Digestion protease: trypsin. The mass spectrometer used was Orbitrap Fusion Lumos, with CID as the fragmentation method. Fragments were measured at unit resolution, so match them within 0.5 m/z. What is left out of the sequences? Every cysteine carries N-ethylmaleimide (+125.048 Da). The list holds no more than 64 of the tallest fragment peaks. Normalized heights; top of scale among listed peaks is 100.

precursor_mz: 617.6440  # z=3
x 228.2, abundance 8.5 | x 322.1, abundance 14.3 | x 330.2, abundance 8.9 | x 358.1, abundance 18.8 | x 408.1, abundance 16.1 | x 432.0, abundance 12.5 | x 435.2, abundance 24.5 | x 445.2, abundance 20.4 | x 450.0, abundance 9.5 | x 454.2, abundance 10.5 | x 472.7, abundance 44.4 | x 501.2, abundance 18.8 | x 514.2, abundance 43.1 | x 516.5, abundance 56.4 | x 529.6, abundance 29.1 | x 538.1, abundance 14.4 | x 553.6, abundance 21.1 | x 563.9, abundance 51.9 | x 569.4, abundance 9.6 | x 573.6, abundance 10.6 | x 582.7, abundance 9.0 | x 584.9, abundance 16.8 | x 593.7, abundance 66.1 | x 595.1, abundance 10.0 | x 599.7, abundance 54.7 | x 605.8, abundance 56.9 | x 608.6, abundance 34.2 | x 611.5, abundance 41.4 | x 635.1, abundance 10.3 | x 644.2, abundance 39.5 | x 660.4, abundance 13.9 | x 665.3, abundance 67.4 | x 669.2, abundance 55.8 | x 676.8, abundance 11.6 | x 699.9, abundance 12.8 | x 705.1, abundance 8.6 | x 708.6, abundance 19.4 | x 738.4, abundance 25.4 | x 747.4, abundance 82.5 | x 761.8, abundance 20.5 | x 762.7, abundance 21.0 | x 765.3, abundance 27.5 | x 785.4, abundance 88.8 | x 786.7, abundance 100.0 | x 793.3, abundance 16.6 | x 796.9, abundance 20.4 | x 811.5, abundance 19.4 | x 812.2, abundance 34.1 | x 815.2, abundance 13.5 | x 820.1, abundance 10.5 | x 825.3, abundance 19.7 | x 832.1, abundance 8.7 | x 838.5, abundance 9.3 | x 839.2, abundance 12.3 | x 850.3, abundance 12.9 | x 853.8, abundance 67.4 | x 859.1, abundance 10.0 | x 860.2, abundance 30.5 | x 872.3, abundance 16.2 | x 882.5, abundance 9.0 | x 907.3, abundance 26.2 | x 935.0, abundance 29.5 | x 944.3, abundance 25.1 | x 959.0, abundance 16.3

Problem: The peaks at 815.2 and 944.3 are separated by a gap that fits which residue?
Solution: The match is glutamate (E): gap 129.1, residue mass 129.0.

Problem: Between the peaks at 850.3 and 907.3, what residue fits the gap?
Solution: They sit 57.0 apart, and that matches glycine (G) (residue mass 57.0).

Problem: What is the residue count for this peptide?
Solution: The peptide has 18 residues.

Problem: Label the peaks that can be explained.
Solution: y2 +FR 322.1, y3 +L 435.2, y5 +TE 665.3, y6 +Q 793.3, y7 +G 850.3, y8 +G 907.3, y12^2+ 669.2, y13^2+ +R 747.4, y14^2+ +V 796.9, y15^2+ +G 825.3, y16^2+ +G 853.8, y17^2+ +G 882.5, b5 358.1, b6 +R 514.2, b9 +PGF 815.2, b9^2+ 408.1, b10 +E 944.3, b10^2+ 472.7, b11^2+ +G 501.2, b12^2+ +G 529.6, b13^2+ +Q 593.7, b14^2+ +T 644.2, b16^2+ +EL 765.3, b13-18^2+ 584.9, b15-18^2+ 699.9

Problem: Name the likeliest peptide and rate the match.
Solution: SGGGVRPGFEGGQTELFR
Match confidence: 99%
Lower-ranked matches: n/a

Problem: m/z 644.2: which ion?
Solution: The ion b14^2+ accounts for m/z 644.2: the first 14 residues (SGGGVRPGFEGGQT), charge 2+.